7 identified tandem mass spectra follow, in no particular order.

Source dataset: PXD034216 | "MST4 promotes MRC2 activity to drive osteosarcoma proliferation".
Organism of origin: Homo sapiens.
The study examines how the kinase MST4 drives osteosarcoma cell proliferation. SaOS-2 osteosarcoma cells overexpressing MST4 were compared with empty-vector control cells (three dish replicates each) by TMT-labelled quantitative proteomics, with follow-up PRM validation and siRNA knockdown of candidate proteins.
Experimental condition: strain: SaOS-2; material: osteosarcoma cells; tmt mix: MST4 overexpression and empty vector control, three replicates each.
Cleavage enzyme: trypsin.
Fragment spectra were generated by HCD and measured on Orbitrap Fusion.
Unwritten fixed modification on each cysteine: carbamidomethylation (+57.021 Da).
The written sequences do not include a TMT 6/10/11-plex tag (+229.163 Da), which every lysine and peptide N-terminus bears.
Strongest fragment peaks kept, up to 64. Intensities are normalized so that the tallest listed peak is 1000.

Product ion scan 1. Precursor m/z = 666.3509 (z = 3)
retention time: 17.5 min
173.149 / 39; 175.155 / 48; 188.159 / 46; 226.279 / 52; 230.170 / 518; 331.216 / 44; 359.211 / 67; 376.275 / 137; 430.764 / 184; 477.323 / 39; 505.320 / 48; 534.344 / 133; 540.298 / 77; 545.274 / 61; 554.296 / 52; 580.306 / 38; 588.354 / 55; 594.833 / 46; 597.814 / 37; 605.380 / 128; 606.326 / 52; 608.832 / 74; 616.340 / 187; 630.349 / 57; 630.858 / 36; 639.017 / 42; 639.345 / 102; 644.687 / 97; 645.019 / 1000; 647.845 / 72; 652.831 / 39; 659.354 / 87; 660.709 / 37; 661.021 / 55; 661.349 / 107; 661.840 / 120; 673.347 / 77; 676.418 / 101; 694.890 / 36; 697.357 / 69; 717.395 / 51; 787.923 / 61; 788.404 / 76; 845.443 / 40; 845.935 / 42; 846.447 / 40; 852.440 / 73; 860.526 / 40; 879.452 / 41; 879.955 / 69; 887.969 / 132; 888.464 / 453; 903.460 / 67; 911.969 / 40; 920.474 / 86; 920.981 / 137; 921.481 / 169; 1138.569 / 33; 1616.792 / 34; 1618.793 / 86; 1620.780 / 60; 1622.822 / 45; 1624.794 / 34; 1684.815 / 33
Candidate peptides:
  EGEQKGEEM(ox)EK, 90%
Explained intensity: 35%
Stretches of unproven order: G2-E3, K5-E7, E8-M9
Assigned peaks: 645.019 -> p-64^3, 230.170 -> whole tag, 376.275 -> y1, 673.347 -> b4, 608.832 -> b7^2, 359.211 -> b1, 903.460 -> y6-64, 545.274 -> b3, 588.354 -> y3-64, 717.395 -> y4-64, 505.320 -> y2, 331.216 -> a1

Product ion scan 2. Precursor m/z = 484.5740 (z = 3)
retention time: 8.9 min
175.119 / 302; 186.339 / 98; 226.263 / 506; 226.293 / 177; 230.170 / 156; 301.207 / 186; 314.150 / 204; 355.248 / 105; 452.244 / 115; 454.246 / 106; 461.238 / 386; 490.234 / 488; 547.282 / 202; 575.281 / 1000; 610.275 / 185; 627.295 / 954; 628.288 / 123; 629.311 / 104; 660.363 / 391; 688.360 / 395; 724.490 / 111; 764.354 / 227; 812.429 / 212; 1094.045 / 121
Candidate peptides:
  ACNIHHNNSR, 99%
Explained intensity: 66%
Stretches of unproven order: N7-S9
Assigned peaks: 575.281 -> b3, 627.295 -> y5, 490.234 -> y4, 688.360 -> b4, 461.238 -> b2, 175.119 -> y1, 764.354 -> y6, 314.150 -> y5^2, 547.282 -> a3, 301.207 -> b1, 230.170 -> whole tag

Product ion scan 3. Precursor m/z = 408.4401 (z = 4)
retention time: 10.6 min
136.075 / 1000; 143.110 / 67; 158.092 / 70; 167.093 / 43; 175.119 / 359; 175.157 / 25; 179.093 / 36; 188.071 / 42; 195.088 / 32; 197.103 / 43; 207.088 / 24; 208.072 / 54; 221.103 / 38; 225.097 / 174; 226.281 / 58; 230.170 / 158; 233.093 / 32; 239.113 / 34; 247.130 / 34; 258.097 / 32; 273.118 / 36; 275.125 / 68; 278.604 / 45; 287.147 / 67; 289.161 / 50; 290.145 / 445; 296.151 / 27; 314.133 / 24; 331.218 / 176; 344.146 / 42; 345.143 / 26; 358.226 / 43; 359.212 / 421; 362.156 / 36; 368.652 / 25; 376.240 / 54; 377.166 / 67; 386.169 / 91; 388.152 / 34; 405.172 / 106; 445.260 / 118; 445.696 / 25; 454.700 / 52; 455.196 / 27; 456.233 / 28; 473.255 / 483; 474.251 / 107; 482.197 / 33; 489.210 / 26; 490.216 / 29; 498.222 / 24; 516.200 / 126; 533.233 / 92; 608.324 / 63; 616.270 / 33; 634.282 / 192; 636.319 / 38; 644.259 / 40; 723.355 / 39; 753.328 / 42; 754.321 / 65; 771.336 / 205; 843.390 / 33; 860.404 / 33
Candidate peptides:
  ENYSHHTQDDR, 99%
Explained intensity: 84%
Stretches of unproven order: none
Assigned peaks: 136.075 -> immonium Y, 473.255 -> b2, 290.145 -> y2, 359.212 -> b1, 175.119 -> y1, 771.336 -> y6, 634.282 -> y5, 331.218 -> a1, 225.097 -> int. SH, 230.170 -> whole tag, 516.200 -> y4-17, 445.260 -> a2, 405.172 -> y3, 533.233 -> y4, 386.169 -> y6^2, 158.092 -> y1-17, 275.125 -> int. HH, 377.166 -> y6-18^2, 754.321 -> y6-17, 608.324 -> a3, 454.700 -> y7^2, 197.103 -> int. SH-28, 753.328 -> y6-18, 344.146 -> int. SHH-18, 723.355 -> b4, 636.319 -> b3, 221.103 -> int. HT-18, 273.118 -> y2-17, 362.156 -> int. SHH, 247.130 -> int. HH-28, 239.113 -> int. HT, 388.152 -> y3-17, 616.270 -> y5-18, 482.197 -> int. HTQD, 843.390 -> b5-17, 860.404 -> b5, 456.233 -> b2-17, 489.210 -> y8-18^2, 445.696 -> y7-18^2, 207.088 -> int. SH-18, 498.222 -> y8^2

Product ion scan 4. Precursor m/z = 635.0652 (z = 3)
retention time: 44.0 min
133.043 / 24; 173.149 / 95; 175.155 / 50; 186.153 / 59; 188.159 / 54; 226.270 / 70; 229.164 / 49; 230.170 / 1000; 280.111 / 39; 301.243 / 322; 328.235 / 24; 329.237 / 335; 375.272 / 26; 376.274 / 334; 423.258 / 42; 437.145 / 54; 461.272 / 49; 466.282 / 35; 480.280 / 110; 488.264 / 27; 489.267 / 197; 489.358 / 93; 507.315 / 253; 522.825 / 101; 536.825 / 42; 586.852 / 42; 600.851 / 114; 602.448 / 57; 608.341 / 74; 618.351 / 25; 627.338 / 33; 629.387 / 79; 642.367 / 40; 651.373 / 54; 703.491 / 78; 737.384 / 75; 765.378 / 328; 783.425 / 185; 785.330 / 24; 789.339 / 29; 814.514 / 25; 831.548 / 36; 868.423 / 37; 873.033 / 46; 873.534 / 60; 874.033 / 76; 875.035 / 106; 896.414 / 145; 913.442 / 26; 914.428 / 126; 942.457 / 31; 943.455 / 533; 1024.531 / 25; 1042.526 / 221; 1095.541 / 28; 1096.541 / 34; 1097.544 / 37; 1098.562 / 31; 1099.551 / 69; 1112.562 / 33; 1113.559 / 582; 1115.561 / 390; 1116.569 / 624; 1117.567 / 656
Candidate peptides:
  EKENIQTLLK, 90%
Explained intensity: 24%
Stretches of unproven order: E1-E3
Assigned peaks: 230.170 -> whole tag, 376.274 -> y1, 600.851 -> b6^2, 480.280 -> b4^2, 489.358 -> y2, 629.387 -> p-17^3, 703.491 -> y4, 602.448 -> y3, 651.373 -> b7^2, 423.258 -> b3^2, 536.825 -> b5^2, 642.367 -> b7-18^2, 831.548 -> y5, 814.514 -> y5-17

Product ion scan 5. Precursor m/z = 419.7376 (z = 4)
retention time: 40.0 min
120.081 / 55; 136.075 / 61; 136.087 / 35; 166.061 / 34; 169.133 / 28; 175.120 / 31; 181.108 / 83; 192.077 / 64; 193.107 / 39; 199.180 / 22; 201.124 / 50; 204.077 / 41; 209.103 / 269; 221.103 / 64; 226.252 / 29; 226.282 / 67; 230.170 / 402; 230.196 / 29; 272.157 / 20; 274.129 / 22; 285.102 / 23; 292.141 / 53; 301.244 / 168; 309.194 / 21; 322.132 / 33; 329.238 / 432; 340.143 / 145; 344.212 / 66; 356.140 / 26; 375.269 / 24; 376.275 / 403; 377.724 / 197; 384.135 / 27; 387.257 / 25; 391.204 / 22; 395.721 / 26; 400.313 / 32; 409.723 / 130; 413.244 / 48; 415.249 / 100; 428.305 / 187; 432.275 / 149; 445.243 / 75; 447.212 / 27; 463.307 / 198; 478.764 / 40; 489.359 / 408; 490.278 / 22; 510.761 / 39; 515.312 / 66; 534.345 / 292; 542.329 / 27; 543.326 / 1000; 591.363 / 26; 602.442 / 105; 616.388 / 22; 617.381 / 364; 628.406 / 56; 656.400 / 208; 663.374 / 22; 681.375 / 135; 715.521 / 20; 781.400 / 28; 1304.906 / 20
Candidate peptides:
  VVDLMAHM(ox)ASK, 99%
Explained intensity: 68%
Stretches of unproven order: none
Assigned peaks: 543.326 -> b3, 329.238 -> b1, 376.275 -> y1, 230.170 -> whole tag, 617.381 -> y4-64, 534.345 -> y3, 209.103 -> int. AH, 463.307 -> y2, 377.724 -> y5-64^2, 428.305 -> b2, 301.244 -> a1, 340.143 -> int. MAH, 681.375 -> y4, 409.723 -> y5^2, 181.108 -> int. AH-28, 445.243 -> y6^2, 413.244 -> y6-64^2, 478.764 -> y7-64^2, 510.761 -> y7^2, 400.313 -> a2, 356.140 -> int. AHM(ox), 285.102 -> int. HM(ox), 663.374 -> y4-18

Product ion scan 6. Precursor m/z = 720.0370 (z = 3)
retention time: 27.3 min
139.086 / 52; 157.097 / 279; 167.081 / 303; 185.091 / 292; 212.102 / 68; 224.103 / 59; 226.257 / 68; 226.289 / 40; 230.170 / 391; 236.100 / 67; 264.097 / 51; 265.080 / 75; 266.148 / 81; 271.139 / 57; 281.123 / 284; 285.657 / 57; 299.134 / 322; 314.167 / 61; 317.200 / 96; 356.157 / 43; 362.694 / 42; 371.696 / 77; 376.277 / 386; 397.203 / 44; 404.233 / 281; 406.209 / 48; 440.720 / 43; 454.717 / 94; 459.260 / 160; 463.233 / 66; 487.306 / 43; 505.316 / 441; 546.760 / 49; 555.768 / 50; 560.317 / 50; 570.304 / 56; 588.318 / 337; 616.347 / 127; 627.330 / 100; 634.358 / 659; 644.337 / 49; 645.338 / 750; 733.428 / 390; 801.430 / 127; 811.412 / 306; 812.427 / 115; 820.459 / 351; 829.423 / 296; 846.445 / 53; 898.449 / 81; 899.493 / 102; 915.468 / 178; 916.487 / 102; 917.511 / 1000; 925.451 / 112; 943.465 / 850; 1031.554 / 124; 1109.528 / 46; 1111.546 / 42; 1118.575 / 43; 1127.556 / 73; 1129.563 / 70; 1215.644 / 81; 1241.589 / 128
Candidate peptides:
  SSPSGPSNPSNPSVEEK, 99%
Explained intensity: 84%
Stretches of unproven order: P3-S4, P6-S7, P9-S10
Assigned peaks: 917.511 -> y6, 943.465 -> b8, 645.338 -> b5, 634.358 -> y3, 505.316 -> y2, 230.170 -> whole tag, 733.428 -> y4, 376.277 -> y1, 820.459 -> y5, 588.318 -> b4, 299.134 -> int. PSN, 811.412 -> b7-18, 167.081 -> int. SP-18, 829.423 -> b7, 185.091 -> int. SP, 281.123 -> int. PSN-18, 404.233 -> b2, 157.097 -> int. SP-28, 915.468 -> a8, 459.260 -> y6^2, 1241.589 -> b11, 616.347 -> y3-18, 801.430 -> a7, 1031.554 -> y7, 925.451 -> b8-18, 899.493 -> y6-18, 627.330 -> b5-18, 317.200 -> b1, 1215.644 -> y9, 1127.556 -> b10, 212.102 -> int. NP, 570.304 -> b4-18, 356.157 -> int. GPSN, 487.306 -> y2-18

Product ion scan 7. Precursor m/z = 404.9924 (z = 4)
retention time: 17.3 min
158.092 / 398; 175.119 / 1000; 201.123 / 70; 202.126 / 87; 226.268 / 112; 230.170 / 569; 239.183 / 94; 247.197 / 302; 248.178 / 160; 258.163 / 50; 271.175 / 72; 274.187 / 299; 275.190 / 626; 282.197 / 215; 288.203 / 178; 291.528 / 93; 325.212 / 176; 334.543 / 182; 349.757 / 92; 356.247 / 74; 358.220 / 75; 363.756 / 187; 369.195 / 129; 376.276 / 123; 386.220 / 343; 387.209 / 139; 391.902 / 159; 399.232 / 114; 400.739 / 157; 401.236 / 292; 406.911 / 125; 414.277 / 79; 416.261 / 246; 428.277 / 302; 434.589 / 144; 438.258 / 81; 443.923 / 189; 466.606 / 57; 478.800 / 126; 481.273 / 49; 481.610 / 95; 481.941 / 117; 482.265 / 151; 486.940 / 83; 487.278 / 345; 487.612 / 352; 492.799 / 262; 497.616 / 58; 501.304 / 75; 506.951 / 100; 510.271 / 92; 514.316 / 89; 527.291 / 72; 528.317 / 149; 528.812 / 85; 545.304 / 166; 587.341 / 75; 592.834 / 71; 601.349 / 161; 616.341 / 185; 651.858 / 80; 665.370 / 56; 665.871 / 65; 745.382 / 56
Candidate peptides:
  RKEEAEQLR, 98%
Explained intensity: 51%
Stretches of unproven order: R1-E3
Assigned peaks: 175.119 -> y1, 230.170 -> whole tag, 158.092 -> y1-17, 428.277 -> b3-17^2, 401.236 -> b6^3, 492.799 -> b4-17^2, 416.261 -> y3, 443.923 -> b7^3, 363.756 -> b2-17^2, 616.341 -> y5, 334.543 -> b4^3, 288.203 -> y2, 545.304 -> y4, 601.349 -> b6^2, 400.739 -> p-17^4, 528.317 -> b5-17^2, 481.941 -> b8^3 13C, 399.232 -> y3-17, 481.610 -> b8^3, 291.528 -> b3^3, 358.220 -> b5^3, 501.304 -> b4^2, 271.175 -> y2-17, 527.291 -> y4-18, 592.834 -> b6-17^2, 665.871 -> b7^2 13C, 745.382 -> y6, 665.370 -> b7^2